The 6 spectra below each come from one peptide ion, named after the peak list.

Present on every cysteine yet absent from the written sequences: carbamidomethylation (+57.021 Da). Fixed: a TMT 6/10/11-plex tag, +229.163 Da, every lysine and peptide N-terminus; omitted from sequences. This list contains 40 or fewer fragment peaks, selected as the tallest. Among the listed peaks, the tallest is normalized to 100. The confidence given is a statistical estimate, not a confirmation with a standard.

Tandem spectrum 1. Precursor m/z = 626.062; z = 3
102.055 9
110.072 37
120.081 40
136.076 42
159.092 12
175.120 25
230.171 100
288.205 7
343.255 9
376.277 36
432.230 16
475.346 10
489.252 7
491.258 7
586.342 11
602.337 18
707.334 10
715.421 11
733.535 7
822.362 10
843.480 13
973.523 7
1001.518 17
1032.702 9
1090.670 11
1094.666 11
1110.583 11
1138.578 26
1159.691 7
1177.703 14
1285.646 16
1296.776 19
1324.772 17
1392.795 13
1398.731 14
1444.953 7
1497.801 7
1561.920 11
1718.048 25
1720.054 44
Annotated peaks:
376.277  y1
733.535  y2
1032.702  y4
432.230  b2
489.252  b3
602.337  b4
715.421  b5
843.480  b6
159.092  imm. W
230.171  cleaved tag
Shortlist:
1. SDGLLQLWKK as its M+1 isotope | firm, 99%
Backbone bonds with an ion: 7 of 9
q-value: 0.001

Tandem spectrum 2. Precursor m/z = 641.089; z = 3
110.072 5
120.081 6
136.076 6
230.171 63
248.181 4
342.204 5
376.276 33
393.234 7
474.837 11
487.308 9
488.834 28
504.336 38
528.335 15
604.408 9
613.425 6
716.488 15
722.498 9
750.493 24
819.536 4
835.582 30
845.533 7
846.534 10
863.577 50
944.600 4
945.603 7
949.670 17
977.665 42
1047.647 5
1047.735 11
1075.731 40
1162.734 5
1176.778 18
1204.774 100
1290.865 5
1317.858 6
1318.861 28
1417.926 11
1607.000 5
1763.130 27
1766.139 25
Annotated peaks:
376.276  y1
504.336  y2
716.488  y4
845.533  y5
944.600  y6
393.234  b1
750.493  b2
863.577  b3
488.834  b4²⁺
1075.731  b5
1204.774  b6
1317.858  b7
487.308  y2-NH3
722.498  a2
835.582  a3
1047.735  a5
1176.778  a6
342.204  int(LVE)
136.076  imm. Y
230.171  cleaved tag
846.534  y5 isotope
945.603  y6 isotope
1318.861  b7 isotope
Shortlist:
1. YKLLVELVQK as its M+1 isotope | firm, 99%
Backbone bonds with an ion: 9 of 9
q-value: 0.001

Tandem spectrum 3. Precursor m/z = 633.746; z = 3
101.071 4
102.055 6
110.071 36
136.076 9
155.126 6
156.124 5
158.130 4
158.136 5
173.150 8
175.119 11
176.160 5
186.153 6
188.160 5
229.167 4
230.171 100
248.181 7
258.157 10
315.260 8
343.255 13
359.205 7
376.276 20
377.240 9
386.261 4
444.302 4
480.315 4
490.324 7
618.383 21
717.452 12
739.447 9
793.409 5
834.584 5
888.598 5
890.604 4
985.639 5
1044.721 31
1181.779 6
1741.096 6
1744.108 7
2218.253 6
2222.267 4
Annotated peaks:
376.276  y1
834.584  y3
1044.721  y5
1181.779  y6
377.240  b1
490.324  b2
618.383  b3
717.452  b4
101.071  imm. Q
110.071  imm. H
230.171  cleaved tag
Shortlist:
1. FIQVHPITKK as its M+1 isotope | firm, 99%
Backbone bonds with an ion: 7 of 9
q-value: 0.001

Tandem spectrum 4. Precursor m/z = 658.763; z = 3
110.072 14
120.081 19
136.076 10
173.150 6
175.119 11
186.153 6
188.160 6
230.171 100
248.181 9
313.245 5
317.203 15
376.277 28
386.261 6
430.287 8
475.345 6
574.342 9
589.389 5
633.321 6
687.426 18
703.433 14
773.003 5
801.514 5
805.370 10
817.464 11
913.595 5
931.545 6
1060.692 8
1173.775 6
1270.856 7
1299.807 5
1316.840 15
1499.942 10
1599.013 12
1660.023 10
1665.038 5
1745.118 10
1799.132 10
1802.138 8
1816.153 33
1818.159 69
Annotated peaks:
376.277  y1
475.345  y2
589.389  y3
703.433  y4
1060.692  y5
1173.775  y6
317.203  b1
430.287  b2
574.342  b4
687.426  b5
913.595  b7
1270.856  b8
230.171  cleaved tag
Shortlist:
1. SLSGLILKNNVK as its M+1 isotope | firm, 99%
Backbone bonds with an ion: 10 of 11
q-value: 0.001

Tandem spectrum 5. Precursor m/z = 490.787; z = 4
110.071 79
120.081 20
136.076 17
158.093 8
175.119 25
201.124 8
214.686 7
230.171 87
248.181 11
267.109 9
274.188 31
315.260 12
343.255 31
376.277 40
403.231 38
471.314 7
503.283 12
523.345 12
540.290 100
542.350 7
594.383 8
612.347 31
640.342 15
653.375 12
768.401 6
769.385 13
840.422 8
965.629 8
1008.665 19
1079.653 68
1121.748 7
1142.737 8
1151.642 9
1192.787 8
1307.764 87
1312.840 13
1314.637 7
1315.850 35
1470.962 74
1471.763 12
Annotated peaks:
175.119  y1
274.188  y2
403.231  y3
540.290  y4
653.375  y5
768.401  y6
343.255  b1
1079.653  b5
1307.764  b7
158.093  y1-NH3
315.260  a1
267.109  int(HE)
110.071  imm. H
136.076  imm. Y
230.171  cleaved tag
Shortlist:
1. LYTKDIDIHEVR | firm, 99%
Backbone bonds with an ion: 8 of 11
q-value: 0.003
Specificity: one end was not made by the enzyme

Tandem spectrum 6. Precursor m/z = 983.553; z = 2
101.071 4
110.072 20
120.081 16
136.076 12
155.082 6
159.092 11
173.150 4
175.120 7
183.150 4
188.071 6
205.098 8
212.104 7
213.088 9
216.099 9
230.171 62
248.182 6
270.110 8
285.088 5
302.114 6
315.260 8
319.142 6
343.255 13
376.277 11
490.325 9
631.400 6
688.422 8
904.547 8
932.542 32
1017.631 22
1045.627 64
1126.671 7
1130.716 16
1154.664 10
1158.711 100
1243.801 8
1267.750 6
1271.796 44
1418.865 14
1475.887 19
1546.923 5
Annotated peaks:
205.098  y1
319.142  y2
932.542  b4
1045.627  b5
1158.711  b6
1271.796  b7
1418.865  b8
1475.887  b9
1546.923  b10
302.114  y2-NH3
904.547  a4
1017.631  a5
1130.716  a6
1243.801  a7
216.099  int(TN)
101.071  imm. Q
120.081  imm. F
159.092  imm. W
230.171  cleaved tag
Shortlist:
1. CKGQLLIFGATNW | firm, 99%
Backbone bonds with an ion: 9 of 12
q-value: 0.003
Specificity: one end was not made by the enzyme

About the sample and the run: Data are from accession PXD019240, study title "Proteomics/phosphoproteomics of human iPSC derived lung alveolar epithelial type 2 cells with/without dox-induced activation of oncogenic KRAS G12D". The biological source of the sample is Homo sapiens. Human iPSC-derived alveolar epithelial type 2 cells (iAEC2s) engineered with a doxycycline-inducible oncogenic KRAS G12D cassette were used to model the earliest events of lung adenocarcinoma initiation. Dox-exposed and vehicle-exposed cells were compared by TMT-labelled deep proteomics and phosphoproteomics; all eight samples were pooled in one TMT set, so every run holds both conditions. Digestion protease: trypsin. Acquisition instrument: Q Exactive HF-X. Fragment peaks have been charge-reduced to 1+ wherever their charge could be determined.